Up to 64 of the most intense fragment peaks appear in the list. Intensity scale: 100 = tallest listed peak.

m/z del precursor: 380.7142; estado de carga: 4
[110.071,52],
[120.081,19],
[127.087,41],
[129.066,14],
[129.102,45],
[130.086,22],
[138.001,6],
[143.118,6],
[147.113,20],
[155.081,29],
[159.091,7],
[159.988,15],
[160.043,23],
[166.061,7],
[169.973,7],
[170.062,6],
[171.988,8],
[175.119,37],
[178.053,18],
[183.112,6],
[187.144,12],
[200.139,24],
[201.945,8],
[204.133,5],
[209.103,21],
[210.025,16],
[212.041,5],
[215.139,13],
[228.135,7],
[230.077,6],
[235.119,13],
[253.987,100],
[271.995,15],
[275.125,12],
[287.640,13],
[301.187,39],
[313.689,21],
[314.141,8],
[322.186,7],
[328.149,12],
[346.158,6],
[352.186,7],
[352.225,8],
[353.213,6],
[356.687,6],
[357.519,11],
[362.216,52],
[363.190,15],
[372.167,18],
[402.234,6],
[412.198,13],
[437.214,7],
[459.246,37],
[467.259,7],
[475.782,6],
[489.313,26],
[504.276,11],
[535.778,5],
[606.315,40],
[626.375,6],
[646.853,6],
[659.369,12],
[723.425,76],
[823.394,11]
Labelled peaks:
110.071	imm. H
129.066	b2
175.119	y1
200.139	a3
228.135	b3
230.077	internal DGG
313.689	y5++
353.213	y6-H2O++
362.216	y6++
467.259	y8-NH3++
475.782	y8++
489.313	y4
626.375	y5
646.853	y12++
723.425	y6
Leading candidate: GAVDGGLNIPHSVKR (99%)
Mods: none
Molecular formula: C65H110N22O20
Monoisotopic mass: 1518.8267 Da
Precursor error: +0.7 ppm
Bond coverage: 7 of 14
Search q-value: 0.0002
Organism: Drosophila melanogaster

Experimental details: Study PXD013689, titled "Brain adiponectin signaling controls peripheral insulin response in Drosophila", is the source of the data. The biological material was derived from Drosophila melanogaster. Anti-Myc µMACS immunoprecipitation from whole larval lysate, SDS elution, trypsin digestion, nanoLC-MS/MS on EASY-nLC 1000 with Q Exactive Plus; Mascot/Proline identification, spectral-count quantification with an edgeR negative-binomial test. The sample: material: whole larvae lysate; extract: anti-Myc immunoprecipitation. Digestion was done with trypsin.